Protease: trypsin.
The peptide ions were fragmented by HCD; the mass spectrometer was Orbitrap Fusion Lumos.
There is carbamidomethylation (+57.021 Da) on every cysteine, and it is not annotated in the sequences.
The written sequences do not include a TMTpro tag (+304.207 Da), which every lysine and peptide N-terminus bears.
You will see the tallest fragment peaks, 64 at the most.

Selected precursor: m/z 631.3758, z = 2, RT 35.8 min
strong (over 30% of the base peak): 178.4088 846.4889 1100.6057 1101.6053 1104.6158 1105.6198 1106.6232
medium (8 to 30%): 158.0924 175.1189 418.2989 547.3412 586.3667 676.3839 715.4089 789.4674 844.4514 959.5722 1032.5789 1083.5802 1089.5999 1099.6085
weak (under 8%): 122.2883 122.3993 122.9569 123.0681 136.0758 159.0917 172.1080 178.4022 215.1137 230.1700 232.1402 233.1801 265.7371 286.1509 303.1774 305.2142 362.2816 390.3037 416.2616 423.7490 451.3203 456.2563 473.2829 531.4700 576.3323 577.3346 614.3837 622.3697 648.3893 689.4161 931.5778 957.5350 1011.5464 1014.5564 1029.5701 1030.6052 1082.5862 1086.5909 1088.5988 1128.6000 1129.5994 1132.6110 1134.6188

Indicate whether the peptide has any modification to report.
None to report.

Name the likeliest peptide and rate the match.
1. LEELGLAGR (very high)

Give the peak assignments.
158.0924,y(1)-17
175.1189,y(1)
215.1137,y(2)-17
232.1402,y(2)
286.1509,y(3)-17
303.1774,y(3)
305.2142,cleaved tag
390.3037,a(1)
416.2616,y(4)
418.2989,b(1)
456.2563,y(5)-17
473.2829,y(5)
547.3412,b(2)
586.3667,y(6)
622.3697,p-18(2+)
648.3893,a(3)
676.3839,b(3)
715.4089,y(7)
789.4674,b(4)
844.4514,y(8)
846.4889,b(5)
931.5778,a(6)
959.5722,b(6)
1030.6052,b(7)